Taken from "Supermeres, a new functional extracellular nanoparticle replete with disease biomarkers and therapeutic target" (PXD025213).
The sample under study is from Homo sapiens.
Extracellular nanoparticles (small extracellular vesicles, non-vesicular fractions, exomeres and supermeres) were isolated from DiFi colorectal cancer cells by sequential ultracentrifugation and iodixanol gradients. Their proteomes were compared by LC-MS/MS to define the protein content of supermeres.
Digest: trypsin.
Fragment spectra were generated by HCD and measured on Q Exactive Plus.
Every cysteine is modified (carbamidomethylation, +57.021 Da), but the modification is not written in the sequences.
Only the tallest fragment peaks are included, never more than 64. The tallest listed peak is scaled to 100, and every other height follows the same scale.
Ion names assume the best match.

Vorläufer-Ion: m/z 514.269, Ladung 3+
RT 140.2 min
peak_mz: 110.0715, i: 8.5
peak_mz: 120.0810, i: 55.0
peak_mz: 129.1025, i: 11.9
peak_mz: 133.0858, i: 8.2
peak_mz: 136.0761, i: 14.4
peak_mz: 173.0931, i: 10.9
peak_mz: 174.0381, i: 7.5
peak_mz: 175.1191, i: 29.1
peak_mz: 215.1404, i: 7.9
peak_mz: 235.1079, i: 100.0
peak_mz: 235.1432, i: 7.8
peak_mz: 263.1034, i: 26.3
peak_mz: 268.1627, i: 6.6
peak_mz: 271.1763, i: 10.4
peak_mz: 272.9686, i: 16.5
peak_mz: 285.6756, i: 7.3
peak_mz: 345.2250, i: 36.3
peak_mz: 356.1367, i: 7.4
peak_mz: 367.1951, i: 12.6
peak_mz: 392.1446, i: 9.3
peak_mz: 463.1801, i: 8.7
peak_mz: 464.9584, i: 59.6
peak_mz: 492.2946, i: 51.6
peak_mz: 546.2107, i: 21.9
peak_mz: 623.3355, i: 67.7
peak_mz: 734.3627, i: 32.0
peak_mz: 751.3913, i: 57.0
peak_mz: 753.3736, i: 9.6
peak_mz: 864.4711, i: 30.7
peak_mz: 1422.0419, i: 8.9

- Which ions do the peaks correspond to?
  - 235.1079: a2
- 623.3355: y5
- 751.3913: y6
- 120.0810: Imm-F
- 492.2946: y4
- 345.2250: y3
- 734.3627: y6-NH3
- 864.4711: y7
- 175.1191: y1
- 263.1034: b2
- 173.0931: internal AT
- 271.1763: y2-NH3
- 392.1446: b3
- 463.1801: b4
- 215.1404: internal TL

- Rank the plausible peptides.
  1. DFEATLLQMFGLR (very high, 99%)

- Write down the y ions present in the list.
  y1, y3, y4, y5, y6 and y7.

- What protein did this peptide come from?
  Bone morphogenetic protein 4 (BMP4, P12644), residues 56 to 68.

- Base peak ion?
  What appears at m/z 235.1079 is a2, namely the first 2 residues (DF), charge 1+, minus CO.